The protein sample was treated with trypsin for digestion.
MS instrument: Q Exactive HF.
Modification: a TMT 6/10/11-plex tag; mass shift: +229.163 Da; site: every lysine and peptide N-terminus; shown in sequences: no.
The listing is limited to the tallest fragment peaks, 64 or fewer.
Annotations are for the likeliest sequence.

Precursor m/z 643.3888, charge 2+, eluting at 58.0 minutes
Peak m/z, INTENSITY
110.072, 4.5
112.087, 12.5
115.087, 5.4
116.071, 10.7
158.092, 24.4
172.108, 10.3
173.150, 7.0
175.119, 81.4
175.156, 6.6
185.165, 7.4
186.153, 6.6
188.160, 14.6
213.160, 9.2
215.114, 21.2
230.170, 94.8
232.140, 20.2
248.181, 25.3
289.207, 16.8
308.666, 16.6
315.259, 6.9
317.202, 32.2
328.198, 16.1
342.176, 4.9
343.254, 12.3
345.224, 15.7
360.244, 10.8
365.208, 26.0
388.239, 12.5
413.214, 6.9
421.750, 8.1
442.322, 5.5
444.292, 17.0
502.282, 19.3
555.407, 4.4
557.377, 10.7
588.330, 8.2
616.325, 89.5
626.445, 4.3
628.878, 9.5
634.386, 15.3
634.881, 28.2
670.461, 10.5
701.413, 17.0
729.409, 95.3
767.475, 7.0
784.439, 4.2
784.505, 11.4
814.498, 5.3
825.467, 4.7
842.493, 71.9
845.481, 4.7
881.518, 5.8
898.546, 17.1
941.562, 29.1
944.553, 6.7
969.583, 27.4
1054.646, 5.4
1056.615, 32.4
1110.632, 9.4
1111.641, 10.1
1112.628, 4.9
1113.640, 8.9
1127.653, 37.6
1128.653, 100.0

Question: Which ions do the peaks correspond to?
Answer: 175.119 y1 +R | 232.140 y2 +G | 345.224 y3 +L | 444.292 y4 +V | 557.377 y5 +I | 670.461 y6 +L | 784.505 y7 +N | 898.546 y8 +N | 969.583 y9 +A | 317.202 b1 +S | 388.239 b2 +A | 502.282 b3 +N | 616.325 b4 +N | 729.409 b5 +L | 842.493 b6 +I | 941.562 b7 +V | 1054.646 b8 +L | 158.092 y1-NH3 | 215.114 y2-NH3 | 328.198 y3-NH3 | 767.475 y7-NH3 | 881.518 y8-NH3 | 825.467 b6-NH3 | 289.207 a1 | 360.244 a2 | 588.330 a4 | 701.413 a5 | 814.498 a6 | 634.386 parent-H2O^2+ | 634.881 parent-NH3^2+ | 185.165 internal IV-CO | 213.160 internal IV | 342.176 internal NNL | 413.214 internal ANNL | 112.087 Imm-R-NH3 | 230.170 cleaved tag

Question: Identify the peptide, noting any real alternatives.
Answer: SANNLIVLGR
Certainty: 99%
Other possibilities: none in contention

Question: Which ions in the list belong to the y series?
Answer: y1, y2, y3, y4, y5, y6, y7, y8 and y9.

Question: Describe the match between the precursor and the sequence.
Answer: From the calculated m/z, 643.3931, an error of -6.7 ppm follows.